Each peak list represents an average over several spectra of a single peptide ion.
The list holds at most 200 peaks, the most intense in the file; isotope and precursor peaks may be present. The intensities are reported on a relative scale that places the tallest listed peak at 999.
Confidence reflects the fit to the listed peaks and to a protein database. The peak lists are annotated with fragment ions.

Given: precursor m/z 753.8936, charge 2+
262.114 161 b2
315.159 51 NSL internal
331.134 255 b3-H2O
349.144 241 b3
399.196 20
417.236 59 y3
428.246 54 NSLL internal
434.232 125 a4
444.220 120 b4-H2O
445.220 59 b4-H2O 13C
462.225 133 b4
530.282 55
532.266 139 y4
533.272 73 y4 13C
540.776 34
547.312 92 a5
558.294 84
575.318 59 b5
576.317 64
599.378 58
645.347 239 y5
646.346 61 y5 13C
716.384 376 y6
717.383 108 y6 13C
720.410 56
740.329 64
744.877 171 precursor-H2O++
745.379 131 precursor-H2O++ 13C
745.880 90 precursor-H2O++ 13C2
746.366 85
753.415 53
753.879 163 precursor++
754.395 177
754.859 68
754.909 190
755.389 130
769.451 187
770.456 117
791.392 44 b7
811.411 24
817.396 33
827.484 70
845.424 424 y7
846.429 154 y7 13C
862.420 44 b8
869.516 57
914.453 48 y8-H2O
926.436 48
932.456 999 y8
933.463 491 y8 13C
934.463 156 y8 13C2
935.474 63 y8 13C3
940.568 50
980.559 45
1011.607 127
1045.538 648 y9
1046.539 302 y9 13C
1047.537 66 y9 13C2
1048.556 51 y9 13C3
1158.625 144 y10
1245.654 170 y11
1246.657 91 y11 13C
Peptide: FNSLLSEALDELR
Confidence: almost certain, 99%
Molecular formula: C66H107N17O23
Intensity explained: 78%

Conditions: The sample was prepared from Zea mays. The fragmentation method was CID.